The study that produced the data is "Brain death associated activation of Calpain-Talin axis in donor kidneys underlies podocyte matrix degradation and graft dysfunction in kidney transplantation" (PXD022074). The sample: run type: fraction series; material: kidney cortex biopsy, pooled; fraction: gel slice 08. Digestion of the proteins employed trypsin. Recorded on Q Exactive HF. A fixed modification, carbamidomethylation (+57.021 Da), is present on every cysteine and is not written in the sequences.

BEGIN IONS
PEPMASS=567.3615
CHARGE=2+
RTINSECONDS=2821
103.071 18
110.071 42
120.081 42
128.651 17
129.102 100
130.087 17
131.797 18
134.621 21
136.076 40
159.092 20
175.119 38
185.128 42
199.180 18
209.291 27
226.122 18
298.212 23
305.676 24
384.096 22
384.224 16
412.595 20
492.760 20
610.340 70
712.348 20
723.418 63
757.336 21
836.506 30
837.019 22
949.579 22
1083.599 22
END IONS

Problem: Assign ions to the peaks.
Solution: 175.119 (y1), 610.340 (y5), 305.676 (y5++), 723.418 (y6), 836.506 (y7), 185.128 (b2), 298.212 (b3), 110.071 (imm H)

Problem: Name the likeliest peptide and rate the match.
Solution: {"LALILHQLGR": 0.99}

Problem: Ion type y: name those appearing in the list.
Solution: y1, y5, y6 and y7.

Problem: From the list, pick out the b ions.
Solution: b2 and b3.

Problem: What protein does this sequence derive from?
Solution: Tetratricopeptide repeat protein 7B (TTC7B, Q86TV6), residues 770 to 779.

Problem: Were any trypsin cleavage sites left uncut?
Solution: Zero.